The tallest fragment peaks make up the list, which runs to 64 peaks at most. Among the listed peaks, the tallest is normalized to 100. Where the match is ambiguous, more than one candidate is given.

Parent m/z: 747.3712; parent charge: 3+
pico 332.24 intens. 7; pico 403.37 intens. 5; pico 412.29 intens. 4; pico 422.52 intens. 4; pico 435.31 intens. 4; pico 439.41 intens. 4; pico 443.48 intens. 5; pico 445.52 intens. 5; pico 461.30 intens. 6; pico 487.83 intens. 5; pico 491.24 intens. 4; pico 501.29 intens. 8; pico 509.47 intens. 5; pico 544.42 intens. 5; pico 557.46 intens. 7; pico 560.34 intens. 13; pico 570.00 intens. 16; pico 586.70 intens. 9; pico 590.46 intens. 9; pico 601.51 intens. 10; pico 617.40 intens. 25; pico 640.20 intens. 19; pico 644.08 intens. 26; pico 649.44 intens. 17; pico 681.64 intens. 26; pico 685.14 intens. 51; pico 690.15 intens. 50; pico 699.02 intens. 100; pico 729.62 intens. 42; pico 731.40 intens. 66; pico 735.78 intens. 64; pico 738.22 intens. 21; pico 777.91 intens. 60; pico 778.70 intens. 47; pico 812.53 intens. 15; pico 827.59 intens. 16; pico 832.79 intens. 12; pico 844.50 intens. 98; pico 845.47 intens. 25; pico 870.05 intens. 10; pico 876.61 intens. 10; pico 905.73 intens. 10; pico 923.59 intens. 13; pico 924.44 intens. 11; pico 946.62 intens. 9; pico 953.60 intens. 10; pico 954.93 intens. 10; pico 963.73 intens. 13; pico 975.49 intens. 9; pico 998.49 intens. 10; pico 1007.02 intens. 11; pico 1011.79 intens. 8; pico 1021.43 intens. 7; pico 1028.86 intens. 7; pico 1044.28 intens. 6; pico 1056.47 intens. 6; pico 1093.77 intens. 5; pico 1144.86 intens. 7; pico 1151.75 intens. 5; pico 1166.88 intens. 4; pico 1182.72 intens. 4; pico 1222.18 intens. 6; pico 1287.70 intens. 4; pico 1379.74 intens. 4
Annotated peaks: 332.24: y2 +FR(+10); 560.34: y4 +DL; 617.40: y5 +G; 731.40: y6 +N; 844.50: y7 +L; 586.70: y10++ +DNV; 1007.02: y17++; 1056.47: y18++ +V; 491.24: b8++; 649.44: b11++ +SDN; 699.02: b12++ +V; 812.53: b14++ +LN; 954.93: b17++ +GDL; 1028.86: b18++ +F; 827.59: y7-NH3; 590.46: b5-H2O; 1379.74: b12-NH3; 690.15: b12-H2O++; 953.60: a8; 845.47: y7 isotope
Likeliest peptide: QVEK(+8)DLEMSDNVLNGDLFR(+10) (prob. 99%)
Calculated mass: 2239.0910 Da | Mass error: +0.4 ppm | Intensity explained: 45% | Cleavages seen: 11 of 18 | From protein: Lipoteichoic acid synthase (ltaS, Q99VQ4) | Location: 601-619 | Protein's organism: Staphylococcus aureus | Observed mass: 2239.092 Da

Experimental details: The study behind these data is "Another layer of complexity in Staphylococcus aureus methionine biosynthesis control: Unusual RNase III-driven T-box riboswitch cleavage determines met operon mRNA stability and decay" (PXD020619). The analysed material came from Staphylococcus aureus subsp. aureus str. Newman. Recorded for this sample: strain: Newman; material: cells; medium: chemically defined medium without methionine; treatment: methionine addition after methionine deprivation; dose: 10 mM methionine. The peptides come from proteins digested with trypsin. The fragment scans are low resolution (about ±0.5 m/z).